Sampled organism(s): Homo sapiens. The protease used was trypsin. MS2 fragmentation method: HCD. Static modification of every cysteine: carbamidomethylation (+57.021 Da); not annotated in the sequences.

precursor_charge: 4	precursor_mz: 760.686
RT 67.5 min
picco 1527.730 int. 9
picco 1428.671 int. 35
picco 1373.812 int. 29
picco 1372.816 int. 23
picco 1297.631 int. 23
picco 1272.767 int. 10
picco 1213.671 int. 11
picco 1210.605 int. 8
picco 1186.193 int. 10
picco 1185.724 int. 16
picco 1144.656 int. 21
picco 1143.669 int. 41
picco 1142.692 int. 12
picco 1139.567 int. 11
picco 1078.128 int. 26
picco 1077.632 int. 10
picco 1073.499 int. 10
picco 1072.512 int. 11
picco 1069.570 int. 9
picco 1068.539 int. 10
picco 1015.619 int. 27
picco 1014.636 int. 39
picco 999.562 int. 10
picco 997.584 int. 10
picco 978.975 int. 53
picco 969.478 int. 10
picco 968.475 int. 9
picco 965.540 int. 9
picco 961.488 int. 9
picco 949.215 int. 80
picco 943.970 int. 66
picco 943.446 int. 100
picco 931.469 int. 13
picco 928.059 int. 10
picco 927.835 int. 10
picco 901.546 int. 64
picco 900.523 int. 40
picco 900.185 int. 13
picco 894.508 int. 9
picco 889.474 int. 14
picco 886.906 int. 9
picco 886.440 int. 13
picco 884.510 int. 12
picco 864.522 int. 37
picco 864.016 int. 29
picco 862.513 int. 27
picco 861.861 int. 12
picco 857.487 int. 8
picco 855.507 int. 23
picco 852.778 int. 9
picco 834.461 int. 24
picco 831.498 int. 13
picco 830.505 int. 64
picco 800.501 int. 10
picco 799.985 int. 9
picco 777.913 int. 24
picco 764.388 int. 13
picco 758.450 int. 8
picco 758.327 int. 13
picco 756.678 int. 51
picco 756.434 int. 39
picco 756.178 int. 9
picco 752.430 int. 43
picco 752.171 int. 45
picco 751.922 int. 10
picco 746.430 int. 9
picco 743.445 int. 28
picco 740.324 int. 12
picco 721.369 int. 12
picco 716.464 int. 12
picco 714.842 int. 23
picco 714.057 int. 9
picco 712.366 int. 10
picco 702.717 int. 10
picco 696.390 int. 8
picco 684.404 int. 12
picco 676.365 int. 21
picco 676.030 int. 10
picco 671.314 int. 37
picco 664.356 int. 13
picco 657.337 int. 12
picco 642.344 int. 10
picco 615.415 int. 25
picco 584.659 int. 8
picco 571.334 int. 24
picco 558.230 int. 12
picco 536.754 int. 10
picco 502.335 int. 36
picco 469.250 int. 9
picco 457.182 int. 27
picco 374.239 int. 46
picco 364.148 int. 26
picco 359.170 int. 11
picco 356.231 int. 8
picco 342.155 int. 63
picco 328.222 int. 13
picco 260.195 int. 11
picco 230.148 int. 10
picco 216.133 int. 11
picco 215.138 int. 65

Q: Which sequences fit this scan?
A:
- GHFDTLSKGELKQLLTKELANTIKNIK | 0.99

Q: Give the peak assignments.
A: y2 260.195; y3 374.239; y4 502.335; y5 615.415; y6 716.464; y7 830.505; y8 901.546; y9 1014.636; y10 1143.669; y12 1372.816; y13++ 743.445; y14++ 799.985; y15++ 864.016; y16++ 928.059; y19++ 1077.632; y23+++ 861.861; y24+++ 900.185; y25+++ 949.215; y26++++ 746.430; b3 342.155; b4 457.182; b5 558.230; b6 671.314; b8 886.440; b9 943.446; b10 1072.512; b10++ 536.754; b12++ 657.337; b13++ 721.369; b14++ 777.913; b15++ 834.461; b18+++ 676.030; y8-NH3 884.510; y9-NH3 997.584; y15-NH3++ 855.507; b7-H2O 740.324; b13-H2O++ 712.366; parent-H2O++++ 756.178; parent-NH3++++ 756.434; internal-TL 215.138; internal-SK 216.133; internal-TK 230.148; internal-LLT 328.222; internal-FDT 364.148; b18+++ 13C 676.365; y15++ 13C 864.522; y12 13C 1373.812